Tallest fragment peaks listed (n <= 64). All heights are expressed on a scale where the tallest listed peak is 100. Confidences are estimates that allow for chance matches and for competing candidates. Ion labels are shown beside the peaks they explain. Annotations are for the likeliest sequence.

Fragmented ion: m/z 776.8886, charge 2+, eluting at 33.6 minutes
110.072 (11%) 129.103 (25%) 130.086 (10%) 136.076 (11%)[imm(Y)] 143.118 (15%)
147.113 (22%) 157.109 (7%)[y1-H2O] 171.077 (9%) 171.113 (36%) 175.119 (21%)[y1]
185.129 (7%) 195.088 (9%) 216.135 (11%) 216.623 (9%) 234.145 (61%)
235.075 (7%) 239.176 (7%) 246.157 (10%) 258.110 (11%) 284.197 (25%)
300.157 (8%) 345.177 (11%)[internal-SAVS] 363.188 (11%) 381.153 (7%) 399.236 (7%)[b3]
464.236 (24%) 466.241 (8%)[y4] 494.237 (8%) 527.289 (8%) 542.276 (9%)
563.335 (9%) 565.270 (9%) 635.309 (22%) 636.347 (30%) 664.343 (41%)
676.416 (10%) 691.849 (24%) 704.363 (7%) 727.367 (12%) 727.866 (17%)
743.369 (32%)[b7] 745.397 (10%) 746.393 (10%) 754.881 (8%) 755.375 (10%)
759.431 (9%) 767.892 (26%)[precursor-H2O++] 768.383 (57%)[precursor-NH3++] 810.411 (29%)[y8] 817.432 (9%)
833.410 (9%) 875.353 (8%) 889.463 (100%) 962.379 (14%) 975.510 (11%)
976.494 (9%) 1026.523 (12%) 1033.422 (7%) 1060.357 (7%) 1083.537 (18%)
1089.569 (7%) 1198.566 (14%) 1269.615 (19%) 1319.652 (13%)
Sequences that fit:
1) RLETAGDSAVSAYGR 90%
Formula: C64H105N21O24
Mass error: -1.0 ppm
Cleavages seen: 4 of 14
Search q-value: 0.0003
Source protein: COX4 neighbour (Esi_0004_0061, D8LMA2)
Location: 121-135
Protein's organism: Ectocarpus siliculosus
Stretches of unproven order: R1-E3, T4-D7, S8-S11, A12-G14

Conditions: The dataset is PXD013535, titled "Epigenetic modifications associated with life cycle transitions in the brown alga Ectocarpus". The sample is from Ectocarpus siliculosus. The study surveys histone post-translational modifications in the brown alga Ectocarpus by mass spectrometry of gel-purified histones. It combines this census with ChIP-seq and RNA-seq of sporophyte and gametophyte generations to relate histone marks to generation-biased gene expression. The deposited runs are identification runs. Recorded for this sample: strain: Ec32; material: histones from isolated nuclei; extract: acid-extracted histones, SDS-PAGE gel band, protease digest. Proteins were proteolysed with trypsin. Fragmentation was carried out by HCD, with Q Exactive HF-X as the instrument.